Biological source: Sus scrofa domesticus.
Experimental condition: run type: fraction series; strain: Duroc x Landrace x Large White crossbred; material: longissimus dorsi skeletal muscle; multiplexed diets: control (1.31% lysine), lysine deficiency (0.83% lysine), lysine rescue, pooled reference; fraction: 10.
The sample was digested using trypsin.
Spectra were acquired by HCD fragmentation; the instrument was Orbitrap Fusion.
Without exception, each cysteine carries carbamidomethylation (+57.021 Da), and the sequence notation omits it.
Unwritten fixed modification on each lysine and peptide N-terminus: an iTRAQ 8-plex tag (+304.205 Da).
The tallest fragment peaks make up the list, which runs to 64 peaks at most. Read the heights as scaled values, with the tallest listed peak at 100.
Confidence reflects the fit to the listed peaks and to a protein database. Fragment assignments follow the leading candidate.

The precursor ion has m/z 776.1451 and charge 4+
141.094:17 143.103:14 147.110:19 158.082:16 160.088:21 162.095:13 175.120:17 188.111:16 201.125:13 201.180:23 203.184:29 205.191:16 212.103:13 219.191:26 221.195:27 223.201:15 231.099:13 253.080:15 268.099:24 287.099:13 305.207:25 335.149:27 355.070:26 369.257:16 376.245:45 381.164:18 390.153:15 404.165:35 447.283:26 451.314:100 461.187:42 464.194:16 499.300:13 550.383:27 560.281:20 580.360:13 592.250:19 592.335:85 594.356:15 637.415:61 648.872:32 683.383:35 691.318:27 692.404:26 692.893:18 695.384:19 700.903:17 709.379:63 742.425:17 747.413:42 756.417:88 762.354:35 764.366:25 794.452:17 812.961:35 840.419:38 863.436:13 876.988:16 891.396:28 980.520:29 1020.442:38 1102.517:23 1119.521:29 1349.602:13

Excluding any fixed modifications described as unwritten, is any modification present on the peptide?
Nope.

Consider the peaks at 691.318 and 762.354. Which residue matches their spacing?
Gap: 71.036 | Match: alanine (A) | Residue mass: 71.037

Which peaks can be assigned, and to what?
175.120 = y1 | 335.149 = y2 | 369.257 = b1^2 | 464.194 = y3 | 499.300 = b3^2 | 592.250 = y4 | 592.335 = b5^2 | 648.872 = b6^2 | 683.383 = b7-H2O^2 | 691.318 = y5 | 692.404 = b7^2 | 747.413 = b8-H2O^2 | 756.417 = b8^2 | 762.354 = y6 | 812.961 = b9^2 | 876.988 = b10^2 | 891.396 = y7 | 1020.442 = y8 | 1119.521 = y9 | 1349.602 = y11

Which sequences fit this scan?
KMEADLSQLQTEVEEAVQECR (confident, 99%)
Likely also present: AAFDMFDADGGGDISVK, 3+, precursor 775.39. Ions: 447.283 = b2 | 451.314 = y1 | 550.383 = y2 | 594.356 = b3 | 637.415 = y3 | 709.379 = b4 | 840.419 = b5 | 1102.517 = b7